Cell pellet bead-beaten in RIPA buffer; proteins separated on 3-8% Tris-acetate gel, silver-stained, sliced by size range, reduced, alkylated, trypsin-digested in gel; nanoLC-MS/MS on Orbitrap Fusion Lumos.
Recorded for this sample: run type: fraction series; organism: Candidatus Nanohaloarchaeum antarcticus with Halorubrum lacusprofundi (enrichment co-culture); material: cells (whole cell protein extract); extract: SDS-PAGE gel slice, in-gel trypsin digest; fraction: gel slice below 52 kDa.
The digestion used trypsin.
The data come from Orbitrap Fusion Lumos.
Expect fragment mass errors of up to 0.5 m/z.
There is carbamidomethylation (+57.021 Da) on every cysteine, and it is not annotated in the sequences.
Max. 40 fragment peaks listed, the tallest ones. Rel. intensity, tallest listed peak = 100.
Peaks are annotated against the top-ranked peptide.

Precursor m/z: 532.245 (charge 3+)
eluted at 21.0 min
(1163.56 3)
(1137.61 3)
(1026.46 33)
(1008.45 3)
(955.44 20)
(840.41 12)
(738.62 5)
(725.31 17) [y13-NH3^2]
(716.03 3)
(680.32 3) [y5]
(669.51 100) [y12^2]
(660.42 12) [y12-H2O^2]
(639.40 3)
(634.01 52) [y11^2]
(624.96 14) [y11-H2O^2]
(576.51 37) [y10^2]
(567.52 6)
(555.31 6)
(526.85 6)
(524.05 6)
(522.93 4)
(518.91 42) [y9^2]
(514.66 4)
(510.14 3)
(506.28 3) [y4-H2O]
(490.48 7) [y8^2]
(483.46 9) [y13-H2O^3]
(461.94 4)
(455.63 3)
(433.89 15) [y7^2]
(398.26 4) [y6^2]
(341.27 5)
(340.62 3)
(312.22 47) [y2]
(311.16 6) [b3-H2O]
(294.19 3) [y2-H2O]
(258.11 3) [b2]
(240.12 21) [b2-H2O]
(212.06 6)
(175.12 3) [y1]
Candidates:
1. EQADDGLADRPDHR - confident, 99%
Elemental formula: C63H99N23O26 | Matched intensity: 74% | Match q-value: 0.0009 | Measured neutral mass: 1593.713 Da